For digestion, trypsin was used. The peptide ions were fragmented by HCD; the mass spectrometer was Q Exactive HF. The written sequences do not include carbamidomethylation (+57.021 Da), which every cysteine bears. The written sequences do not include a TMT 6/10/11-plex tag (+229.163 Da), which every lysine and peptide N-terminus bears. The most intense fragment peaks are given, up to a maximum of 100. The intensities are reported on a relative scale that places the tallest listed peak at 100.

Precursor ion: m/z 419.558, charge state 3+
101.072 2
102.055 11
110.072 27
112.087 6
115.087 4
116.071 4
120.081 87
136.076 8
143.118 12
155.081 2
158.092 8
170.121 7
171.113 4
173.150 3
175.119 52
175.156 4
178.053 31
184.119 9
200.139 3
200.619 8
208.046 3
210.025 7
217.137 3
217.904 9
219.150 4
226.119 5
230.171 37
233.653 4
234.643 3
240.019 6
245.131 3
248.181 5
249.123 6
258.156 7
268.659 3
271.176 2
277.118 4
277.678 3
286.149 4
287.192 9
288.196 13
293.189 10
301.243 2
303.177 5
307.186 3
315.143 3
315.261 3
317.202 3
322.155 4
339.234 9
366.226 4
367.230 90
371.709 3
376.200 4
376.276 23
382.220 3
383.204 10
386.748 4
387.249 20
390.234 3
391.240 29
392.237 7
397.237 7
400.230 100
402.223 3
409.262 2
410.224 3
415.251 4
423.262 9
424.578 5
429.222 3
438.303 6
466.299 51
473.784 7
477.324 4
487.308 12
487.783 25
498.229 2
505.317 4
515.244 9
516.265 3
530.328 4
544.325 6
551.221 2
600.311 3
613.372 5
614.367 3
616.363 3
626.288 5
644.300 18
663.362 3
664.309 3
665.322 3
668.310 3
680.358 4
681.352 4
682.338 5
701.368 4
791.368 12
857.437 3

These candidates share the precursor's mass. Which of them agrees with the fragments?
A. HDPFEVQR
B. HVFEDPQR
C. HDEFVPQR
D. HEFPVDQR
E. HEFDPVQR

Result: B, HVFEDPQR.

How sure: very high
Peak assignments: 101.072 imm. Q; 102.055 imm. E; 110.072 imm. H; 112.087 imm. R-NH3; 120.081 imm. F; 158.092 y_1-NH3; 175.119 y_1; 184.119 b_1++; 200.619 y_3++; 226.119 PQ internal; 230.171 whole tag; 233.653 b_2++; 249.123 FE-CO internal; 277.118 FE internal; 286.149 y_2-NH3; 303.177 y_2; 307.186 b_3++; 339.234 a_1; 367.230 b_1; 371.709 b_4++; 382.220 y_3-H2O; 383.204 y_3-NH3; 400.230 y_3; 429.222 b_5++; 438.303 a_2; 466.299 b_2; 498.229 y_4-NH3; 613.372 b_3; 626.288 y_5-H2O; 644.300 y_5; 791.368 y_6; 857.437 b_5